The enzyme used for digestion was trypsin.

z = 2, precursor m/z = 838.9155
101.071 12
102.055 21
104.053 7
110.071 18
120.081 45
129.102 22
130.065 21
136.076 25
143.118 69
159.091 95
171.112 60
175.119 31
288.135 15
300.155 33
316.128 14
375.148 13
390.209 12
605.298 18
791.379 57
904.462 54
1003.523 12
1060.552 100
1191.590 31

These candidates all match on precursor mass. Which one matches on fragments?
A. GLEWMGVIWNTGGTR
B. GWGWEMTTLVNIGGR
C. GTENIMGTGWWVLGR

Candidate A, GLEWMGVIWNTGGTR.

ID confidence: 99%
Labelled peaks: Imm-E 102.055; Imm-M 104.053; a2 143.118; Imm-W 159.091; b2 171.112; y1 175.119; int. MGV 288.135; b3 300.155; int. EW 316.128; int. WMG 375.148; y4 390.209; y6 605.298; y7 791.379; y8 904.462; y9 1003.523; y10 1060.552; y11 1191.590